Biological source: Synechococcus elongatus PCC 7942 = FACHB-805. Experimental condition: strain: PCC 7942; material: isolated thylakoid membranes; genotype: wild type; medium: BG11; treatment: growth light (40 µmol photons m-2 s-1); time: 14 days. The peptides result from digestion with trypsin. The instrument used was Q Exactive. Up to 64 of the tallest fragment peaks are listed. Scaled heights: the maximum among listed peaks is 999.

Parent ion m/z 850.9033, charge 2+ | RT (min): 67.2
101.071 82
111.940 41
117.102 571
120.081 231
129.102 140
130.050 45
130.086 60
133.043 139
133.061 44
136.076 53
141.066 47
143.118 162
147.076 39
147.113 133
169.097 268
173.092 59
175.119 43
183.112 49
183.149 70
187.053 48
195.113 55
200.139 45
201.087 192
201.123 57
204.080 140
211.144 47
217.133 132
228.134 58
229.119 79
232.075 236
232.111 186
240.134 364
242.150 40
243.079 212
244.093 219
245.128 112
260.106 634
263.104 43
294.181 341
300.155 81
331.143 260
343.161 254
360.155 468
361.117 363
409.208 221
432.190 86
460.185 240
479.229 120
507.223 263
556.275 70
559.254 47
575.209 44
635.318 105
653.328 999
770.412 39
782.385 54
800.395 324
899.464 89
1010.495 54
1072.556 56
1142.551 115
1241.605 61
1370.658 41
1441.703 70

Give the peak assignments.
immonium Q = 101.071; immonium F = 120.081; y1-H2O = 129.102; y1-NH3 = 130.086; immonium C(cam) = 133.043; y1 = 147.113; int AE-CO = 173.092; int QV-CO = 200.139; int AE = 201.087; int EV-CO = 201.123; int C[Carbamidomethyl]A-CO = 204.080; int FP-CO = 217.133; int QV = 228.134; int EV = 229.119; int C[Carbamidomethyl]A = 232.075; a2 = 232.111; int DQ = 244.093; int FP = 245.128; b2 = 260.106; int FD = 263.104; y2 = 294.181; int AEV = 300.155; b3 = 331.143; int VDQ = 343.161; int PFD = 360.155; int C[Carbamidomethyl]AE = 361.117; y3 = 409.208; a4 = 432.190; b4 = 460.185; int FPFD = 507.223; y4 = 556.275; b5 = 559.254; y5-H2O = 635.318; y5 = 653.328; y6-H2O = 782.385; y6 = 800.395; y7 = 899.464; y8-NH3 = 1010.495; y9 = 1142.551; y11 = 1370.658; y12 = 1441.703

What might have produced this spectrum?
VC[Carbamidomethyl]AEVDQVFPFDFK
ID confidence: 99%

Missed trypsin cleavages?
None.

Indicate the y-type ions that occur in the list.
y1, y2, y3, y4, y5, y6, y7, y9, y11 and y12.

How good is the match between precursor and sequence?
The error is +0.3 ppm relative to the theoretical m/z of 850.9031.